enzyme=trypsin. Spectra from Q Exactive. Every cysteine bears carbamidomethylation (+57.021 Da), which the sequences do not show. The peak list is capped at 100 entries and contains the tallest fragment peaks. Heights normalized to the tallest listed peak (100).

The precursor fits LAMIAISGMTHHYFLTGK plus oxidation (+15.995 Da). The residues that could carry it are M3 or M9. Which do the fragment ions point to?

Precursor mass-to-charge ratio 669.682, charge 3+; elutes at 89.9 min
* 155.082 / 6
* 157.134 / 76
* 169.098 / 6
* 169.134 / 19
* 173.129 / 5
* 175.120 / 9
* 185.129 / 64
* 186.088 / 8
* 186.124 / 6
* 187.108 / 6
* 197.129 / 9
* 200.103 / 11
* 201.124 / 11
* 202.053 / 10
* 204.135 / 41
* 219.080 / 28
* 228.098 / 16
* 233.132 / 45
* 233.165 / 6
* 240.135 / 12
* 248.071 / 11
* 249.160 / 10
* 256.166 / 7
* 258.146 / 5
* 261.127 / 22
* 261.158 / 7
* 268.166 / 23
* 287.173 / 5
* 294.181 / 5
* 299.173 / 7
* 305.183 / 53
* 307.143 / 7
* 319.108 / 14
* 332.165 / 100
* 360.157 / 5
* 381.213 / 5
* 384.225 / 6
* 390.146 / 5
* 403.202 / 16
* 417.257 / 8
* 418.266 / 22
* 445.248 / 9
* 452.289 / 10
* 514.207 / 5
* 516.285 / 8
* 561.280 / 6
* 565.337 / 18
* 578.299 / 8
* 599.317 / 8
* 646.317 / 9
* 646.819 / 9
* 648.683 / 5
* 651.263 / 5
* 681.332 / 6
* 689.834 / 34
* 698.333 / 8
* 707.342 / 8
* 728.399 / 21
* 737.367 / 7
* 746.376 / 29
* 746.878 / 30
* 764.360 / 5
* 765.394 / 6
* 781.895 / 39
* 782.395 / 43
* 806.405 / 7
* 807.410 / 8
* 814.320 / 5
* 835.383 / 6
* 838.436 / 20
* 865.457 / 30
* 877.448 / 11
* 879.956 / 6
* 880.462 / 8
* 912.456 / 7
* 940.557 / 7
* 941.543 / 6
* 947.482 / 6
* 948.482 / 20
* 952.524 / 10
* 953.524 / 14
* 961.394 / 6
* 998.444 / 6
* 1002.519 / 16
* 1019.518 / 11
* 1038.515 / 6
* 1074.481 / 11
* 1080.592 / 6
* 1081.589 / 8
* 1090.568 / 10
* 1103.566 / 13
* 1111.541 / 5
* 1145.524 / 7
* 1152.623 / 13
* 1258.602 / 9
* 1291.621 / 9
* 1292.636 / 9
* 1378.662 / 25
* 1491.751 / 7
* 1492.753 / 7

The modification must be on M3, not on M9, to fit b3 at 332.165, y12^2 at 689.834 and y14^2 at 781.895. The residue carrying it is M3: LAM(ox)IAISGMTHHYFLTGK.

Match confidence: 99%
Ion assignments:
| m/z | ion |
|---|---|
| 157.134 | a2 |
| 185.129 | b2 |
| 186.124 | y2-H2O |
| 187.108 | y2-NH3 |
| 201.124 | y4-NH3^2 |
| 204.135 | y2 |
| 219.080 | int. AM(ox) |
| 233.132 | int. M(ox)I-CO |
| 233.165 | int. FL-CO |
| 240.135 | int. ISG-H2O |
| 258.146 | int. ISG |
| 261.127 | int. M(ox)I |
| 261.158 | int. FL |
| 268.166 | b3-CH4SO |
| 287.173 | y3-H2O |
| 305.183 | y3 |
| 332.165 | b3 |
| 403.202 | int. AM(ox)IA |
| 417.257 | a4 |
| 418.266 | y4 |
| 445.248 | b4 |
| 452.289 | b5-CH4SO |
| 516.285 | b5 |
| 561.280 | int. HYFL |
| 565.337 | y5 |
| 646.317 | y11^2 |
| 646.819 | y11^2 isotope |
| 689.834 | y12^2 |
| 728.399 | y6 |
| 737.367 | y13-H2O^2 |
| 746.376 | y13^2 |
| 746.878 | y13^2 isotope |
| 781.895 | y14^2 |
| 782.395 | y14^2 isotope |
| 838.436 | y15^2 |
| 865.457 | y7 |
| 947.482 | y17^2 |
| 1002.519 | y8 |
| 1103.566 | y9 |
| 1291.621 | y11 |
| 1378.662 | y12 |
| 1491.751 | y13 |
| 1492.753 | y13 isotope |